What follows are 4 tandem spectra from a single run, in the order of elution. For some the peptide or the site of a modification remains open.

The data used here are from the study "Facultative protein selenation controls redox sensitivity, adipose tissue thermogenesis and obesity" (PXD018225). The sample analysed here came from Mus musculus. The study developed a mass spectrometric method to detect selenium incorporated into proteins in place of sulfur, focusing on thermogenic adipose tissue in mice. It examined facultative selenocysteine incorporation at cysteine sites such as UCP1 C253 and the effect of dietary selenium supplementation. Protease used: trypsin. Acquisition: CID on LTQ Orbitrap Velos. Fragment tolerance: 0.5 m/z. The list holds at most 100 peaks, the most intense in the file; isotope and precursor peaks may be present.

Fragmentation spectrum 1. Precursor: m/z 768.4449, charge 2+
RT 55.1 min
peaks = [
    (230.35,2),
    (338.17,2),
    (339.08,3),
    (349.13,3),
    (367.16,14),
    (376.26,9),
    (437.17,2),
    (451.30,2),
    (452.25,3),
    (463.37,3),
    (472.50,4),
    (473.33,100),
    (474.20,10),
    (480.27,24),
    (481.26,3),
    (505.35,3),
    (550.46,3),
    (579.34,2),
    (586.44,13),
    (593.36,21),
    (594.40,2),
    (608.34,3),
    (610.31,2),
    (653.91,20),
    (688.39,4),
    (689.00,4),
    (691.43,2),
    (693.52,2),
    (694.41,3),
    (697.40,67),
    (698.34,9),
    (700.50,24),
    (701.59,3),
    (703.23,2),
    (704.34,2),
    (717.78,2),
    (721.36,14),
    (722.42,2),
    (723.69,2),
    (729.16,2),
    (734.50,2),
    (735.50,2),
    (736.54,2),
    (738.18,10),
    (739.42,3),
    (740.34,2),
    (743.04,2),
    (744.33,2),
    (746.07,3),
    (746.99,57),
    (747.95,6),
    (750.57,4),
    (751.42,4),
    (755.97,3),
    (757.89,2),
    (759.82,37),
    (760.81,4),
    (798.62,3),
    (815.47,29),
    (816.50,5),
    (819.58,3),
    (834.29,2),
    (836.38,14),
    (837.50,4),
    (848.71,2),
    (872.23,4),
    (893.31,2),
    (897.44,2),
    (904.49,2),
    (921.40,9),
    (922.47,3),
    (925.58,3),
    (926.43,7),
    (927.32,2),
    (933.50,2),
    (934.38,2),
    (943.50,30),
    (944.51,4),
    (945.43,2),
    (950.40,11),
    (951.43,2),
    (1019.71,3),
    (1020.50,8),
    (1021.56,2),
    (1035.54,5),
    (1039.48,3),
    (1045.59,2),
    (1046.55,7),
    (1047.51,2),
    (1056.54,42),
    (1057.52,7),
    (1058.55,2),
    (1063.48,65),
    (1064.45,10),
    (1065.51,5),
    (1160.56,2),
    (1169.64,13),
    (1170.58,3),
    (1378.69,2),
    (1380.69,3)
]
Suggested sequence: no reliable match

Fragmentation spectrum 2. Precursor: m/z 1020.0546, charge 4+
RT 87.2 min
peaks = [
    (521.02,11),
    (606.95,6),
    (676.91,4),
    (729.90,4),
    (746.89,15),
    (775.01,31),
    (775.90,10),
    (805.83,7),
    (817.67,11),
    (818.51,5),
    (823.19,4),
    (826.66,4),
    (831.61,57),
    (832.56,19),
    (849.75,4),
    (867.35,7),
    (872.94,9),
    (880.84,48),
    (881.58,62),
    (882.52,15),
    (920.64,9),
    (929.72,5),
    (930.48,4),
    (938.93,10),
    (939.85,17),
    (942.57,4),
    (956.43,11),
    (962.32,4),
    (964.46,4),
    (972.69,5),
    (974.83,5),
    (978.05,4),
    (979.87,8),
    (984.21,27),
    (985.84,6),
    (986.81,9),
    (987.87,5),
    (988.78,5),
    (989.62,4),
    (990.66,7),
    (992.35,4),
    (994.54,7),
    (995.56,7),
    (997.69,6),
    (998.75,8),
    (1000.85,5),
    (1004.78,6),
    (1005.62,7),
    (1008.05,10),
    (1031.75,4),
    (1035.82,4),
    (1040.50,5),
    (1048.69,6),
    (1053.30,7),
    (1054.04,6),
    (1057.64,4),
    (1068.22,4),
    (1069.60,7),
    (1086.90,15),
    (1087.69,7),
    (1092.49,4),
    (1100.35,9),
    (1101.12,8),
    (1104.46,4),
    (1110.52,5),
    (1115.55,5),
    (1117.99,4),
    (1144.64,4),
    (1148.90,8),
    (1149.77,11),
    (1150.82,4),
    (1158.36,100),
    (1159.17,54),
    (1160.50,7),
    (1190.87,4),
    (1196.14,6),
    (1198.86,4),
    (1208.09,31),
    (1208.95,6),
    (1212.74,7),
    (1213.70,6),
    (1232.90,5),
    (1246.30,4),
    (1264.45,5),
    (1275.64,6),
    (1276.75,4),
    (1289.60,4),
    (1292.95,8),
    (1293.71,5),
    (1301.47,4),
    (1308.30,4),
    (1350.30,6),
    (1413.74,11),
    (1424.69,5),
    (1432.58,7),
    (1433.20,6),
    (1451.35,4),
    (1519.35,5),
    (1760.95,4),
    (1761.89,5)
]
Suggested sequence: no reliable match

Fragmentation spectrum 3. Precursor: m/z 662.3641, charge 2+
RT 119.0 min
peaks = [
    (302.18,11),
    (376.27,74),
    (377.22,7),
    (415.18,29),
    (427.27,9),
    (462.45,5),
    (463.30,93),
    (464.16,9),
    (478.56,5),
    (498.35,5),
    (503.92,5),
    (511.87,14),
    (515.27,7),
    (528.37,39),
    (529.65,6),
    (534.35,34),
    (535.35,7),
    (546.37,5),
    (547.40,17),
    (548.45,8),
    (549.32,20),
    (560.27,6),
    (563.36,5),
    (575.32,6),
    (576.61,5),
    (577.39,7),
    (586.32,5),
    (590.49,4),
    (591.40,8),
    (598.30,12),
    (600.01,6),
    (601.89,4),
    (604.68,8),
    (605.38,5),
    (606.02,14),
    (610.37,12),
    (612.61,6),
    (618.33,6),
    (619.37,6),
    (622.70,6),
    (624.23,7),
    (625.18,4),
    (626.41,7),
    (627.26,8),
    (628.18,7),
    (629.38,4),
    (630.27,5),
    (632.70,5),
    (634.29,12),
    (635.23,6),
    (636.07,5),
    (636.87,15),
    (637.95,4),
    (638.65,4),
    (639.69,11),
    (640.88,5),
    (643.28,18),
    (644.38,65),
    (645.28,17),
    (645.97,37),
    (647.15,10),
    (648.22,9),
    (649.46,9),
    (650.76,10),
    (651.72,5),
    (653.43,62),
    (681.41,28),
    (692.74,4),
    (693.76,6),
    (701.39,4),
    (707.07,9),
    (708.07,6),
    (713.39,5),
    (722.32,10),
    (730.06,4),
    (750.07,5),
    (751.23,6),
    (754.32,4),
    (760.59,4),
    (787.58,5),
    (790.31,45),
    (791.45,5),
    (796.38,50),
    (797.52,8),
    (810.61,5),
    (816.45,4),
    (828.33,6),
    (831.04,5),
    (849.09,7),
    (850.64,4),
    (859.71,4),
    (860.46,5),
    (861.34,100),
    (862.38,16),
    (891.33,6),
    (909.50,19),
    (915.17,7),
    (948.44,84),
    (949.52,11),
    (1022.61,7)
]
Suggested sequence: (+229.16)-M(+15.99)HEFSAK(+229.16)
Confidence in the match: 0.50
Other candidates: another sequence or form - 0.50
Fragment matches:
  376.27 y1
  377.22 b1
  534.35 y3
  535.35 y3 13C
  643.28 b3
  653.43 precursor-H2O++
  681.41 y4
  790.31 b4
  791.45 b4 13C
  948.44 b6
  949.52 b6 13C

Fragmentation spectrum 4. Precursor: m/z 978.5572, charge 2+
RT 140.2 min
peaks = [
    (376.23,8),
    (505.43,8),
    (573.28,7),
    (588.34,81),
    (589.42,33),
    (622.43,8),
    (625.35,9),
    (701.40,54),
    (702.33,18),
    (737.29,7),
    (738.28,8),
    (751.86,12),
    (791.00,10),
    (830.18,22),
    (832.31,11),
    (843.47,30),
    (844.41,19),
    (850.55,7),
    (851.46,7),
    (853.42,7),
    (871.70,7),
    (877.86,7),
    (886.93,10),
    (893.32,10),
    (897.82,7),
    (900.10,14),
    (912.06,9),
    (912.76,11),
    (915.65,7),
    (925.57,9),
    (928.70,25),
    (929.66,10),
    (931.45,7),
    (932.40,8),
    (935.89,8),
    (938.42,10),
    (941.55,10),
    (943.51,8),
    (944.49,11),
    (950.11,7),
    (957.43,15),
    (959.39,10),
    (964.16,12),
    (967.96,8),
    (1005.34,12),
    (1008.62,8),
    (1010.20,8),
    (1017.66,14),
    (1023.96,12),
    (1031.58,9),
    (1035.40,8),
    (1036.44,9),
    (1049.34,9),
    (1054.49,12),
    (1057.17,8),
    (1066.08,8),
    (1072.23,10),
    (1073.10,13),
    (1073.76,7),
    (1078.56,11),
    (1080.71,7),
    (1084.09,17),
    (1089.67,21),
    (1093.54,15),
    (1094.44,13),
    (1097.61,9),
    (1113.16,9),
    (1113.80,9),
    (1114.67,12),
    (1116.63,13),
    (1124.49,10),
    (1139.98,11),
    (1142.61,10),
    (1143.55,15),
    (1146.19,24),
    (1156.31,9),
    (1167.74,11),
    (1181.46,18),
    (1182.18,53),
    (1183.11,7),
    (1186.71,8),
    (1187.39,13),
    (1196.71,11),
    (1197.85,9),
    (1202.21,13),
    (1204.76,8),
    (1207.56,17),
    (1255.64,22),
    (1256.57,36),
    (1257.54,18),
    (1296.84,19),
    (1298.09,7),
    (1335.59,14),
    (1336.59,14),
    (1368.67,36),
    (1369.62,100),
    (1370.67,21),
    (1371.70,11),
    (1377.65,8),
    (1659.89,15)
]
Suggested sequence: no confident match